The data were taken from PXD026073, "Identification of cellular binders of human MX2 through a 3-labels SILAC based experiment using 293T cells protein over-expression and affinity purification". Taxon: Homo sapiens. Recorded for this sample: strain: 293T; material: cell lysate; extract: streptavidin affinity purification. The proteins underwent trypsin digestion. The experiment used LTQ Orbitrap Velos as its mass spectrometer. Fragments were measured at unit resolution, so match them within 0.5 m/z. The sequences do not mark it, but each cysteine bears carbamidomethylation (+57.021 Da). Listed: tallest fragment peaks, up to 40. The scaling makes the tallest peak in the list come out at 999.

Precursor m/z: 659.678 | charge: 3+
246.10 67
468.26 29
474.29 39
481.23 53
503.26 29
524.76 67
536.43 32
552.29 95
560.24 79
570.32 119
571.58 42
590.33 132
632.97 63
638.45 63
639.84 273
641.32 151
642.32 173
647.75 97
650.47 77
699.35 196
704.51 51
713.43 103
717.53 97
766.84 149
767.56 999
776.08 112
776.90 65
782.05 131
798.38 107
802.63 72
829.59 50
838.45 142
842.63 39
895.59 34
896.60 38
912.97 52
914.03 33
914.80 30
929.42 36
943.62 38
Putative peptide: DFNR[Label:13C(6)]EGLPLMVFANWR[Label:13C(6)]
Posterior probability: 0.90
Modifications: a heavy SILAC label on R4 and a heavy SILAC label on R16
Calculated monoisotopic mass: 1976.0129 Da
Matched intensity: 32%
From protein: Acetyl-CoA carboxylase 1 (ACACA, Q13085)
Location: 2032-2047
Peak assignments: b8^2 = 468.26, y3 = 481.23, b9^2 = 524.76, y4 = 552.29, y9^2 = 570.32, b10^2 = 590.33, b11^2 = 639.84, y5 = 699.35, b12^2 = 713.43, y6 = 798.38, b7 = 838.45, y7 = 929.42